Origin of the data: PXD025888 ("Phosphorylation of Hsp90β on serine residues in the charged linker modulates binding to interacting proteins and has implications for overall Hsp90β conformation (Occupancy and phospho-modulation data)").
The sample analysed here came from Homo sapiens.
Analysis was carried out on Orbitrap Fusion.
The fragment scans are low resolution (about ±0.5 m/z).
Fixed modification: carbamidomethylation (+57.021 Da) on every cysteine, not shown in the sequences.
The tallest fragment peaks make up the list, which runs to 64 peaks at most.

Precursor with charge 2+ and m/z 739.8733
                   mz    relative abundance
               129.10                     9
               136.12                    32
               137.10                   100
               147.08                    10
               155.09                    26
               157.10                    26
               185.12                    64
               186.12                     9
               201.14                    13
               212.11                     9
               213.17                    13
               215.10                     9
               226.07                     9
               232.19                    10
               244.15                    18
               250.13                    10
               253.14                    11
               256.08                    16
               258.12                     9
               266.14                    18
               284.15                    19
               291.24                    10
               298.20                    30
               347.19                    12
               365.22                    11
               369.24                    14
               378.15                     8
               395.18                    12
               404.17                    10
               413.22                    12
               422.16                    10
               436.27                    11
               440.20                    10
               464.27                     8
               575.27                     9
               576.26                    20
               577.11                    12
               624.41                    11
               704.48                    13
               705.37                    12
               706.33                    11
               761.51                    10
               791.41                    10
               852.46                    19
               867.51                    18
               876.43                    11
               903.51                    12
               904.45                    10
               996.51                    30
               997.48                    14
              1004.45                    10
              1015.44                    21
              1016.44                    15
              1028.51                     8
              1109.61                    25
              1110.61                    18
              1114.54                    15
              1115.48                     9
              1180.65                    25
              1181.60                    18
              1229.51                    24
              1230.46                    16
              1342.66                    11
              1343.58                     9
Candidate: K[Label:13C(6)15N(2)]LDVYFEYEEK[Label:13C(6)15N(2)]
Match probability: 0.99
Elemental formula: C57[13C]12H99N9[15N]4O22
Monoisotopic mass: 1477.7312 Da
Precursor error: +0.6 ppm
Matched intensity: 43%
Backbone bonds with an ion: 9 of 10
Protein: Sec1 family domain-containing protein 1 (SCFD1, Q8WVM8)
Location: 417-427
Observed mass: 1477.732 Da
Stretches of unproven order: F6-E7
Fragment assignments: 155.09 [y1]; 284.15 [y2]; 413.22 [y3]; 576.26 [y4]; 852.46 [y6]; 1015.44 [y7]; 1114.54 [y8]; 1229.51 [y9]; 1342.66 [y10]; 250.13 [b2]; 365.22 [b3]; 464.27 [b4]; 903.51 [b7]; 137.10 [y1-H2O]; 266.14 [y2-H2O]; 395.18 [y3-H2O]; 232.19 [b2-H2O]; 347.19 [b3-H2O]; 436.27 [a4]; 136.12 [imm(Y)]; 1016.44 [y7 isotope]; 1115.48 [y8 isotope]; 1230.46 [y9 isotope]; 1343.58 [y10 isotope]